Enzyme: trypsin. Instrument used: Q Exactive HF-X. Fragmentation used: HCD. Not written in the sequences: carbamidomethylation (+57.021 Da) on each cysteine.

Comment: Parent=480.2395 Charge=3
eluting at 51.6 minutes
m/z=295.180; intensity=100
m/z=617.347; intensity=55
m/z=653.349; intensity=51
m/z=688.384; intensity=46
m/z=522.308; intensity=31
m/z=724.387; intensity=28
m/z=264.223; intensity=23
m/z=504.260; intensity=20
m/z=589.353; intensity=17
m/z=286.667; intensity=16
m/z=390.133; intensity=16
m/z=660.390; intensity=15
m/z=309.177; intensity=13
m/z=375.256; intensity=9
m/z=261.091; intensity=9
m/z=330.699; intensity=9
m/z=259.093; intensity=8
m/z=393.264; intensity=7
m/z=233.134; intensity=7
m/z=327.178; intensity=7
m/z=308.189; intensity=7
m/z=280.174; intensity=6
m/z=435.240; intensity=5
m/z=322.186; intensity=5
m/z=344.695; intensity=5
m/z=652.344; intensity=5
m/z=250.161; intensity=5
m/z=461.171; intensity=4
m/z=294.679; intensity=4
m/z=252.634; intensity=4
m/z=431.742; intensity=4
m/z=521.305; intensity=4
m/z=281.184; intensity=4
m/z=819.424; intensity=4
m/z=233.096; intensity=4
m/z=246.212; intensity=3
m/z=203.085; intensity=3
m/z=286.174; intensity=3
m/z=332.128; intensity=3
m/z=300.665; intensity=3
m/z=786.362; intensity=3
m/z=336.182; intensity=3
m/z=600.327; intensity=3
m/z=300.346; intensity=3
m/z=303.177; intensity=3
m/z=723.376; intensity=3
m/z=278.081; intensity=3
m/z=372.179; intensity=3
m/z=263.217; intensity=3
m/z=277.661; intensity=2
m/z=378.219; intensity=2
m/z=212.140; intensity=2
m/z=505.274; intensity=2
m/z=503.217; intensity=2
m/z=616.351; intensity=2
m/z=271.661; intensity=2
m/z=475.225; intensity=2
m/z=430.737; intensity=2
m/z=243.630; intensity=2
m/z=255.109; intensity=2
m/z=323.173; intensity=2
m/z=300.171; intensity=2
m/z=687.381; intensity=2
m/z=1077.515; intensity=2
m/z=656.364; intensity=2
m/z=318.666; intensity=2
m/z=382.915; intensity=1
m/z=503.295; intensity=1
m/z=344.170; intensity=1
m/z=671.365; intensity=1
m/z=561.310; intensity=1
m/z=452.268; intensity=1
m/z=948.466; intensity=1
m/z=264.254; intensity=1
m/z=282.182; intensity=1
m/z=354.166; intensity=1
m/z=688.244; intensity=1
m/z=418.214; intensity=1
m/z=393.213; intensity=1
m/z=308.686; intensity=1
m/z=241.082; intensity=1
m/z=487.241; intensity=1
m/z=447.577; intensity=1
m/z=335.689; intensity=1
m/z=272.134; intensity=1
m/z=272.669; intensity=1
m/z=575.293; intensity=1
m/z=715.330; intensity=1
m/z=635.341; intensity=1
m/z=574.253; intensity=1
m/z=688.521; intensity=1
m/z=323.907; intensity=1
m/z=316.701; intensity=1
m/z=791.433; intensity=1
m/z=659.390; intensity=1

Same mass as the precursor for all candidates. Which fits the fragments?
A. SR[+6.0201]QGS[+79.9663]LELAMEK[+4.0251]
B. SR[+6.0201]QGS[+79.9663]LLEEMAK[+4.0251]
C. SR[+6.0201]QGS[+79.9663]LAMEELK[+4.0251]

It's C: SR[+6.0201]QGS[+79.9663]LAMEELK[+4.0251]. Matched ions (b and y): 5 for A, 5 for B and 11 for C.

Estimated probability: 99%
What each peak is: 617.347 b6-H3PO4, 653.349 y5, 688.384 b7-H3PO4, 522.308 y4, 724.387 y6, 264.223 y2, 504.260 b5-H3PO4, 390.133 internal-MEE, 309.177 b6-H3PO4++, 375.256 y3-H2O, 261.091 internal-ME, 259.093 internal-EE, 393.264 y3, 233.134 b2-NH3, 327.178 y5++, 435.240 b4, 344.695 b7-H3PO4++, 250.161 b2, 461.171 internal-AMEE, 252.634 b5-H3PO4++, 819.424 b8-H3PO4, 233.096 internal-ME-CO, 246.212 y2-H2O, 203.085 internal-AM, 332.128 internal-AME, 786.362 b7, 372.179 internal-EEL, 378.219 b3, 503.217 internal-MEEL, 1077.515 b10-H3PO4, 318.666 y5-NH3++, 948.466 b9-H3PO4, 354.166 internal-EEL-H2O, 418.214 b4-NH3, 241.082 internal-EE-H2O, 447.577 parent-H3PO4+++, 715.330 b6, 635.341 y5-H2O